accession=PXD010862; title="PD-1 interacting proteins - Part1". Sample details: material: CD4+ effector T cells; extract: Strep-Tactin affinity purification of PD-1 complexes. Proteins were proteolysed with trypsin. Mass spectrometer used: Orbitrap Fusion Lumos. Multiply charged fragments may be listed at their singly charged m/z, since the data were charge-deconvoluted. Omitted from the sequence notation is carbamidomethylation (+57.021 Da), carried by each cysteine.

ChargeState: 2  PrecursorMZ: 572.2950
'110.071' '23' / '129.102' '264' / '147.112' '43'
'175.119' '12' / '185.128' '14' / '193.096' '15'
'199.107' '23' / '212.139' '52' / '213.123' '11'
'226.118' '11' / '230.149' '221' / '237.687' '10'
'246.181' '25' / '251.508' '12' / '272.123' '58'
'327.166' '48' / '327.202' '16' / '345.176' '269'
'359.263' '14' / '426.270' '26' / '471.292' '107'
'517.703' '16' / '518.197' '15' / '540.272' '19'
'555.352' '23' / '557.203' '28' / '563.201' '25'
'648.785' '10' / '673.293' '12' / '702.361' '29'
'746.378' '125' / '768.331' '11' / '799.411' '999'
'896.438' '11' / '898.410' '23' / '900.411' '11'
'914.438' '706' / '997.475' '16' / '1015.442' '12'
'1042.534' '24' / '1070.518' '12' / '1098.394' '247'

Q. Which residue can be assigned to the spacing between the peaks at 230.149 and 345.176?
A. Subtraction gives 115.027, which matches the residue mass of aspartate (D) (115.027).

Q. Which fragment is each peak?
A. y1 147.112; y6 702.361; y7 799.411; y8 914.438; y9 1042.534; b2 230.149; b3 345.176; b9 997.475; y1-H2O 129.102; b2-H2O 212.139; b2-NH3 213.123; b3-H2O 327.166; int PQ 226.118

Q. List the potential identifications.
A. TKDPCVPQAK (prob. 99%)

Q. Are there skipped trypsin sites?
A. Missed cleavages: 1; C-terminal to K2.

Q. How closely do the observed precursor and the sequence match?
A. A theoretical m/z of 572.2950 puts the error at 0.0 ppm.

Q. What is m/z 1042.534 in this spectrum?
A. m/z 1042.534 corresponds to y9, i.e. the last 9 residues (KDPCVPQAK), charge 1+.

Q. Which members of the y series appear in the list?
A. y1, y6, y7, y8 and y9.